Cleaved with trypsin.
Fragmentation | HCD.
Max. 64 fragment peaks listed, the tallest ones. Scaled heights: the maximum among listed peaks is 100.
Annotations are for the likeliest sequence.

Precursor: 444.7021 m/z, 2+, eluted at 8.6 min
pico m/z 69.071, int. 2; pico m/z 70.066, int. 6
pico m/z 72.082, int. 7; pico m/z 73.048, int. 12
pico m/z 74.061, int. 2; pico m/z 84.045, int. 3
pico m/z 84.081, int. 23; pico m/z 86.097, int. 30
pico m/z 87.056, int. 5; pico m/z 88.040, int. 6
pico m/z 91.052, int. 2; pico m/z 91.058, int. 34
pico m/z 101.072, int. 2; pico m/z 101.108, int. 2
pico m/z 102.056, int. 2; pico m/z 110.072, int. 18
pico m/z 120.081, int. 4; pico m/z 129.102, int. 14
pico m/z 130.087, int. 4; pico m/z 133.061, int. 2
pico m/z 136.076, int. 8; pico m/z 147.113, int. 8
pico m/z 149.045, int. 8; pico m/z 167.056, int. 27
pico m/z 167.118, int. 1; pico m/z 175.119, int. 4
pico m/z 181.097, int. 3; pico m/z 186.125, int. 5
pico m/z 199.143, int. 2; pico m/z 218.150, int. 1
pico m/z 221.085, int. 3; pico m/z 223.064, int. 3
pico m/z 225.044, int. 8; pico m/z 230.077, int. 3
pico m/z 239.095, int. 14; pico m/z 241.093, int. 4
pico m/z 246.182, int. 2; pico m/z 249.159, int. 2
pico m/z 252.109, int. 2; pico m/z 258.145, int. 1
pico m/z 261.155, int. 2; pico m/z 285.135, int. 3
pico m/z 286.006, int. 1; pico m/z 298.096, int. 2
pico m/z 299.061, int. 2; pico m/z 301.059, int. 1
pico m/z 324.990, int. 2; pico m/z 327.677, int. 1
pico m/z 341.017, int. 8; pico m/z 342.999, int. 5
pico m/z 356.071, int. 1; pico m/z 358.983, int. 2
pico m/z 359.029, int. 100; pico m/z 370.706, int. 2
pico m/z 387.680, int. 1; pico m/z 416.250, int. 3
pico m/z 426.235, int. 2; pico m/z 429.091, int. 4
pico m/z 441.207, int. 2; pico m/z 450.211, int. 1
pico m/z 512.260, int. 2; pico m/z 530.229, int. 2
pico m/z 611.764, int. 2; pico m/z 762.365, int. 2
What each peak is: 147.113 y1, 261.155 y2, 512.260 y4, 387.680 y6^2+, 230.077 b2, 129.102 y1-18, 130.087 y1-17, 87.056 a1, 84.081 Imm-K-17, 88.040 Imm-D, 101.108 Imm-K, 110.072 Imm-H, 120.081 Imm-F
Possible peptides:
#1 NDFHNNK [moderate, 75%]
Precursor neutral mass: 887.390 Da